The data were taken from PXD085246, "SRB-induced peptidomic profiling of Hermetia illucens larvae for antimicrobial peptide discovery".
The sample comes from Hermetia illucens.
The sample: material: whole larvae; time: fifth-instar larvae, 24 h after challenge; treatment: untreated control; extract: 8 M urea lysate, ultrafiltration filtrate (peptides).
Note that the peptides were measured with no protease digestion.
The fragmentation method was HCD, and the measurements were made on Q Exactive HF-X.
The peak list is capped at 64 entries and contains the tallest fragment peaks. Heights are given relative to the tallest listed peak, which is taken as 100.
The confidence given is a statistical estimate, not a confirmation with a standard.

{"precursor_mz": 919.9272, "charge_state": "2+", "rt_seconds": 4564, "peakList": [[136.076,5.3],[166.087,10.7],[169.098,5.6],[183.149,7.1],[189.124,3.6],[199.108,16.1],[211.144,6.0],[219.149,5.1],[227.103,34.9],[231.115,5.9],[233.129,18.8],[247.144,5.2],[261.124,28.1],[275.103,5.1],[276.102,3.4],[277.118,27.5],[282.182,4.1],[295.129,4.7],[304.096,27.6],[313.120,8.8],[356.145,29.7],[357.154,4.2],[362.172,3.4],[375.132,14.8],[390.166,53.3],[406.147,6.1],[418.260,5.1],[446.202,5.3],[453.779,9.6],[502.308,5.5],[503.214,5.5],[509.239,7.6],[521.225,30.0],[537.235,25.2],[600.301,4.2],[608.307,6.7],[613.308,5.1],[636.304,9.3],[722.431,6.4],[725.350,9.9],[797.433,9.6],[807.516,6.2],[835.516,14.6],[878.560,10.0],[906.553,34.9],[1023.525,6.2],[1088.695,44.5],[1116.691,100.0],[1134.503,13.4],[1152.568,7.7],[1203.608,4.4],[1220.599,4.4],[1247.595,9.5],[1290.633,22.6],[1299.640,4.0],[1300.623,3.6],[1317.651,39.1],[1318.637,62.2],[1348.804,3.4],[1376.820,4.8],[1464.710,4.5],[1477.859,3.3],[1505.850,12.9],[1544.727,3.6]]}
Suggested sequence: DGMAFPPRFDLAPEEF
Reliability: confident, 99%
Modified residues: none | Monoisotopic mass: 1837.8345 Da | Error: +2.9 ppm | Share of listed intensity explained: 36% | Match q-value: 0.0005 | Protein: Myosin motor domain-containing protein (HERILL_LOCUS8711, A0A7R8YU89) | Species: Hermetia illucens | Observed mass: 1837.840 Da | Order not shown by the fragments: D1-M3, P7-D10, P13-E14
Ion assignments: 1318.637 -> b12, 1317.651 -> y11, 521.225 -> y4, 356.145 -> internal-PEE, 304.096 -> b3, 277.118 -> y2-H2O, 1290.633 -> a12, 375.132 -> b4, 1134.503 -> b10, 166.087 -> y1, 1247.595 -> b11, 503.214 -> y4-H2O, 613.308 -> internal-PPRFD, 295.129 -> y2, 1464.710 -> y12, 1220.599 -> y10, 282.182 -> internal-LAP, 1299.640 -> y11-H2O, 1300.623 -> b12-H2O, 1544.727 -> b14, 276.102 -> a3